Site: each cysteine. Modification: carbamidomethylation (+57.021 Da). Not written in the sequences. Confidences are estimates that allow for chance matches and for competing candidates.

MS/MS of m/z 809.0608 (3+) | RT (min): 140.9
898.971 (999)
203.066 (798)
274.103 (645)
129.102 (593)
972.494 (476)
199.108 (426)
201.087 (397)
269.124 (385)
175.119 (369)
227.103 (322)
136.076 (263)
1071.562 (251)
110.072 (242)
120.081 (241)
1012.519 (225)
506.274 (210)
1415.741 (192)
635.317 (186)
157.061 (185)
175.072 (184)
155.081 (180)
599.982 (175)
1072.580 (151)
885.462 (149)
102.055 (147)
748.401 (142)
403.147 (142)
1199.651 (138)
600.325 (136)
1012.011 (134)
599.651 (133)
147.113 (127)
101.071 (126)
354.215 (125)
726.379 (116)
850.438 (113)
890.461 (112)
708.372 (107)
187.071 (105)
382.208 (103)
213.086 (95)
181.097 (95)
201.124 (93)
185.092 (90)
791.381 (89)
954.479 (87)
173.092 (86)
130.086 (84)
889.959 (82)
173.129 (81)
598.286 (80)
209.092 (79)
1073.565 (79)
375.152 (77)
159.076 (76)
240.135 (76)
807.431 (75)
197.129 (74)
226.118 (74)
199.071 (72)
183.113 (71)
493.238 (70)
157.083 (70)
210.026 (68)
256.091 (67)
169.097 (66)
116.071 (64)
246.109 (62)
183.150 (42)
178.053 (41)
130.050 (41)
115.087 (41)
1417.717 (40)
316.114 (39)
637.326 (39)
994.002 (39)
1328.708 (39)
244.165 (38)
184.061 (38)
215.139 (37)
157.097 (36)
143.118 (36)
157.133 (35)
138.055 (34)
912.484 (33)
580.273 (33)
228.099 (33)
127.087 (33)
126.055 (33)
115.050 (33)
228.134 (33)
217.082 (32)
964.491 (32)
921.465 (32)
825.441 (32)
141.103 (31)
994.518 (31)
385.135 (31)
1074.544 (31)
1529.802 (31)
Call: SDAEPEPGNLSEKVSHLESMLR - high
PTMs: none
Formula: C101H165N29O38S
Calculated monoisotopic mass: 2424.1591 Da
Precursor mass error: +0.6 ppm
Intensity explained: 68%
Backbone bonds with an ion: 15 of 21
Precursor neutral mass: 2424.161 Da
Order taken from the database: S1-D2, P5-E6, G8-L10, S19-L21
Peak assignments: 102.055 is immonium E; 110.072 is immonium H; 127.087 is PG-CO internal; 155.081 is PG internal; 159.076 is DA-CO internal; 173.092 is AE-CO internal; 173.129 is LS-CO internal; 175.072 is a2; 175.119 is y1; 183.113 is LS-H2O internal; 187.071 is DA internal; 199.071 is SE-H2O internal; 199.108 is EP-CO internal; 201.087 is AE internal; 201.124 is LS internal; 203.066 is b2; 209.092 is EP-H2O internal; 217.082 is SE internal; 227.103 is EP internal; 228.134 is NL internal; 246.109 is a3; 256.091 is b3-H2O; 269.124 is PGN internal; 274.103 is b3; 316.114 is DAE internal; 375.152 is a4; 382.208 is PGNL internal; 385.135 is b4-H2O; 403.147 is b4; 506.274 is y4; 598.286 is PGNLSE internal; 600.325 is y10²⁺; 635.317 is y5; 708.372 is y12²⁺; 748.401 is y6; 850.438 is y15²⁺; 885.462 is y7; 889.959 is y16-H2O²⁺; 890.461 is y16-NH3²⁺; 898.971 is y16²⁺; 954.479 is y8-H2O; 972.494 is y8; 1012.011 is y18²⁺; 1012.519 is y18²⁺ isotope; 1071.562 is y9; 1199.651 is y10; 1328.708 is y11; 1415.741 is y12

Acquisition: The biological source of the sample is Homo sapiens. Proteins were cut into peptides with trypsin. Fragmentation by HCD.